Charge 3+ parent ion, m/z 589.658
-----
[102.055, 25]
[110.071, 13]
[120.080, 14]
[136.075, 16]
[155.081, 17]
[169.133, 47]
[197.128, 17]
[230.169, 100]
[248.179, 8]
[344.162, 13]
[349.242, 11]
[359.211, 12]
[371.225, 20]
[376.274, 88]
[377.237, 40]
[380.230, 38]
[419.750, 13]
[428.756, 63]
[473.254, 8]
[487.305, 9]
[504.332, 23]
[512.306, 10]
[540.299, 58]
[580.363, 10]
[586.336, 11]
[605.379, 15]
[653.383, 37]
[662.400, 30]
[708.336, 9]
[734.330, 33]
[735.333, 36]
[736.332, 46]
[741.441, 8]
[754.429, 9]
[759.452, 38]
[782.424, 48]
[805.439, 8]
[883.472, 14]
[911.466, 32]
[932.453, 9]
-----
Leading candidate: (tmt)-FYIEEPPGTQK(tmt) (99%)
Formula: C77[13C]8H129N15[15N]2O23; Bonds covered: 10 of 10; Protein's organism: Mus musculus; Order taken from the database: none
Identified fragments:
102.055  Imm-E
120.080  Imm-F
136.075  Imm-Y
155.081  int(PG)
230.169  tag ion
349.242  a1
371.225  y5-H2O++
376.274  y1
377.237  b1
380.230  y5++
419.750  y6-H2O++
428.756  y6++
487.305  y2-NH3
504.332  y2
512.306  a2
540.299  b2
605.379  y3
653.383  b3
662.400  y4
741.441  y5-H2O
754.429  a4
759.452  y5
782.424  b4
883.472  a5
911.466  b5

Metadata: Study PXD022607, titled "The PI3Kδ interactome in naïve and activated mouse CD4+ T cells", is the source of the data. The sample was taken from Mus musculus. The sample: material: CD4+ T cell blasts; extract: streptavidin affinity purification; mixed: p110δ-AviTag vs control pull-down, unstimulated vs TCR-stimulated. The digesting enzyme was trypsin. Instrument: Q Exactive Plus; fragmentation: HCD.